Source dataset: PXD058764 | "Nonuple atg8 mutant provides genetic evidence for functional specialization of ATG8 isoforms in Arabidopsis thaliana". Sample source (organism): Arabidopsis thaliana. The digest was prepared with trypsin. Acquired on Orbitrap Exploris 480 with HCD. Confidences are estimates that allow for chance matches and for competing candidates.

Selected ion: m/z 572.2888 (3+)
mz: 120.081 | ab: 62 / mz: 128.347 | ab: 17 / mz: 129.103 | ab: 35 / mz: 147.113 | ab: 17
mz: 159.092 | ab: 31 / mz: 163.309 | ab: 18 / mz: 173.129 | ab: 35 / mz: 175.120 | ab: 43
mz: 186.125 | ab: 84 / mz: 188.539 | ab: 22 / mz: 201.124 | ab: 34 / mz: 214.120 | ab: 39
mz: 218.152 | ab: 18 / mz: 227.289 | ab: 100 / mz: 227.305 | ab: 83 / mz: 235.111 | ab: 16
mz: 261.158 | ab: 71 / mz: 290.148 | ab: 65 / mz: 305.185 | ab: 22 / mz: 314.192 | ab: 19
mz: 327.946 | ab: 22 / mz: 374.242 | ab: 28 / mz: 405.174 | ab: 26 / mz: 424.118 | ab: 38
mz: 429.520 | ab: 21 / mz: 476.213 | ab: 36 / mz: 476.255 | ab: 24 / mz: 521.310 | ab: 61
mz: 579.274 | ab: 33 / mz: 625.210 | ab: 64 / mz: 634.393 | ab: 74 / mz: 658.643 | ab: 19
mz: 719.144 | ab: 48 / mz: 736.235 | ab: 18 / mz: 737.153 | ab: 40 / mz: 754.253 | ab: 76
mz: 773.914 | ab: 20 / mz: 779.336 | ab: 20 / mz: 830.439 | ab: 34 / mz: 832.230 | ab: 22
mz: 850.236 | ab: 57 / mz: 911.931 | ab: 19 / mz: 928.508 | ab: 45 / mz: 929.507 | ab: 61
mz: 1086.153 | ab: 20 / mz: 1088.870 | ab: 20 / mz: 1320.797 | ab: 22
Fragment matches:
147.113: y1 +K
261.158: y2 +N
374.242: y3 +L
521.310: y4 +F
634.393: y5 +L
201.124: b2 +VT
129.103: y1-H2O
173.129: a2
120.081: immonium F
Peptide call: VTSEFDSDSLLFLNK (strong, 90%)
Mods: none
Monoisotopic mass: 1713.8461 Da
Share of listed intensity explained: 23%
Observed mass: 1713.845 Da